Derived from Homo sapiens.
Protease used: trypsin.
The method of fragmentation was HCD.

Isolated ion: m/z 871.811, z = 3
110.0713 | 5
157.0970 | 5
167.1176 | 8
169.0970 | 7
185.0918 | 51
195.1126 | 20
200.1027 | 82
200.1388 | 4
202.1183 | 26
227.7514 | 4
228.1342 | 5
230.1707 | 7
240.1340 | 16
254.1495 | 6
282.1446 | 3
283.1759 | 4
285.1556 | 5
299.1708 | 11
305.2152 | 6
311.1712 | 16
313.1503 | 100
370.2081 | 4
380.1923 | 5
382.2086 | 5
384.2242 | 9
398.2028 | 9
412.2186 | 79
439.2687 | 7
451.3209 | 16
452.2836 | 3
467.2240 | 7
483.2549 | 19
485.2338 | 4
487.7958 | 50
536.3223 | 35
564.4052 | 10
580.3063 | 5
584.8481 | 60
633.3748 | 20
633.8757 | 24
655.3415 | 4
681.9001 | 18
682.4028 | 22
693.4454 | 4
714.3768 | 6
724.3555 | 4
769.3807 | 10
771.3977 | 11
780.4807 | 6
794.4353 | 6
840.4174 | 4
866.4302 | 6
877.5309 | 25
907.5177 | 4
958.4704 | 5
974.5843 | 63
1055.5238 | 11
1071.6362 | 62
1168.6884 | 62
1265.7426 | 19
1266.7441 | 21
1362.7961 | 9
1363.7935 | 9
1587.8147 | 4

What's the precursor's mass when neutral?
The m/z less the proton mass (1.00728), all multiplied by 3, is 2612.411 Da.

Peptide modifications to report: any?
Yes, this peptide carries acetylation on the N-terminus and a TMTpro tag on K24.

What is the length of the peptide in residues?
24 residues.

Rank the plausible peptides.
[Acetyl]-AAQVAPAAASSLGNPPPPPPSELK[TMTpro] (very high, 99%)

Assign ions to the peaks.
y1 = 451.32, y2 = 564.41, y3 = 693.45, y4 = 780.48, y5 = 877.53, y5++ = 439.27, y6 = 974.58, y6++ = 487.80, y7 = 1071.64, y7++ = 536.32, y8 = 1168.69, y8++ = 584.85, y9 = 1265.74, y9++ = 633.37, y10 = 1362.80, y10++ = 681.90, b2 = 185.09, b3 = 313.15, b4 = 412.22, b5 = 483.25, b6 = 580.31, a2 = 157.10, a3 = 285.16, a4 = 384.22, PP-CO internal = 167.12, AP internal = 169.10, PP internal = 195.11, AQ internal = 200.10, QV-CO internal = 200.14, QV internal = 228.13, APA internal = 240.13, PPS internal = 282.14, AQV internal = 299.17, APAA internal = 311.17, AQVA internal = 370.21, LGNP internal = 382.21, PAAAS internal = 398.20, PAAASS internal = 485.23, whole tag = 305.22, y9++ M+1 = 633.88, y10++ M+1 = 682.40, y9 M+1 = 1266.74, y10 M+1 = 1363.79

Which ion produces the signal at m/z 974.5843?
The ion at m/z 974.5843 is y6, corresponding to the last 6 residues (PPSELK), charge 1+.